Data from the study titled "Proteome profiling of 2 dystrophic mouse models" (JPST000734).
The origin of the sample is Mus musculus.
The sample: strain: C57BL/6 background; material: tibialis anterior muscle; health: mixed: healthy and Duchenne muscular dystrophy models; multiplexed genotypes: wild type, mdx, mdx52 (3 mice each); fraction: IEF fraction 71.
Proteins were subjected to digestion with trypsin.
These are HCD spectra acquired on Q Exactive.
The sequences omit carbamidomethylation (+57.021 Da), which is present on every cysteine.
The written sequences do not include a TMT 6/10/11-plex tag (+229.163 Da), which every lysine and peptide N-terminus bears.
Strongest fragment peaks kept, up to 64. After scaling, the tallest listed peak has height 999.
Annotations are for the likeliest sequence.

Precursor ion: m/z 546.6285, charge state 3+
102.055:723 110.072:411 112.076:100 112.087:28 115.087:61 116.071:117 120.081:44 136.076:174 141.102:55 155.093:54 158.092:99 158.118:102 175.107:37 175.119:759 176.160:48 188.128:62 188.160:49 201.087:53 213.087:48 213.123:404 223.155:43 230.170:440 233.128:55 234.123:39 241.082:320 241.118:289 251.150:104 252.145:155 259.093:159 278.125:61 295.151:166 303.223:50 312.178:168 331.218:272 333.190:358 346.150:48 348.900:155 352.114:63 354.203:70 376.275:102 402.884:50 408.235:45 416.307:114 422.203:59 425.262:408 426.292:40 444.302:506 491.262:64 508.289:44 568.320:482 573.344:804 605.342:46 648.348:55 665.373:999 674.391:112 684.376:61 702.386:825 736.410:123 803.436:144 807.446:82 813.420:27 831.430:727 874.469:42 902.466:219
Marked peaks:
  175.119 y1
  312.178 y2
  425.262 y3
  568.320 y4
  665.373 y5
  333.190 y5^2
  736.410 y6
  807.446 y7
  331.218 b1
  444.302 b2
  573.344 b3
  702.386 b4
  831.430 b5
  902.466 b6
  158.092 y1-NH3
  295.151 y2-NH3
  408.235 y3-NH3
  648.348 y5-NH3
  426.292 b2-H2O
  684.376 b4-H2O
  813.420 b5-H2O
  303.223 a1
  416.307 a2
  674.391 a4
  803.436 a5
  874.469 a6
  201.087 int. EA
  213.123 int. PE(me)-CO
  223.155 int. IH-CO
  241.082 int. EE-H2O
  241.118 int. PE(me)
  251.150 int. IH
  259.093 int. EE
  354.203 int. PE(me)I
  491.262 int. PE(me)IH
  102.055 imm E
  110.072 imm H
  112.087 imm R-NH3
  230.170 cleaved tag
Best match: TIEEEAAPE(me)IHR
Confidence in the match: probable
Close rivals: none
PTMs: methylation on E9 | Monoisotopic mass: 1636.8623 Da | Intensity explained: 86% | Cleavages seen: 11 of 11 | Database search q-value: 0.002 | Protein match: Voltage-dependent L-type calcium channel subunit alpha-1S (Cacna1s, Q02789) | Protein positions: 1561-1572 | Order taken from the database: none